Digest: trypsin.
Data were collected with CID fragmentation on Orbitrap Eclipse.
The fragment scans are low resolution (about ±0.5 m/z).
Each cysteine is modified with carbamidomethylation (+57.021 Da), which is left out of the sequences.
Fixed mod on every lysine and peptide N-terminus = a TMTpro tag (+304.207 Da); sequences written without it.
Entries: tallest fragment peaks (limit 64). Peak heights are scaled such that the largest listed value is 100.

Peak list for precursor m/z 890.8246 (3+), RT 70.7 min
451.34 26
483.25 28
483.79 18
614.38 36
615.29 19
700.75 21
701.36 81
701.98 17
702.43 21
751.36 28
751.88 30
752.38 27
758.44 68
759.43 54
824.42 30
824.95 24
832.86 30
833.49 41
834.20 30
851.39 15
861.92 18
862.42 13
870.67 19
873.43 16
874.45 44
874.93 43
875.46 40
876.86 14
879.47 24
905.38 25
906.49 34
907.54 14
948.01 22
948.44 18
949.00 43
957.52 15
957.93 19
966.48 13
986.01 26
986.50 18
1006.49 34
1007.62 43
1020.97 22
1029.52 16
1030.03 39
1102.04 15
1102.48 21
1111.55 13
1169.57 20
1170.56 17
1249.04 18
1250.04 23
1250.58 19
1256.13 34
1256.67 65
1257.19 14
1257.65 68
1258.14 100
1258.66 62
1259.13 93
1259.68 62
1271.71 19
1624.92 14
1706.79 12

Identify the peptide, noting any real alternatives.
{"LKDNTGYTYTFGSYK": "99%"}

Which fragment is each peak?
451.34 -> y1, 483.25 -> b3++, 614.38 -> y2, 615.29 -> y2 iso1, 700.75 -> b7++, 701.36 -> y3, 751.36 -> b8++, 758.44 -> y4, 832.86 -> b9++, 874.45 -> b10-H2O++, 905.38 -> y5, 948.01 -> b11-H2O++, 986.01 -> b12++, 1006.49 -> y6, 1029.52 -> b13++, 1169.57 -> y7, 1170.56 -> y7 iso1

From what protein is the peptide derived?
Competence-like protein (KY5_2290, A0A291Q6Y2), residues 79 to 93.

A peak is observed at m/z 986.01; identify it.
That peak, m/z 986.01, is b12++: the first 12 residues (LKDNTGYTYTFG), charge 2+.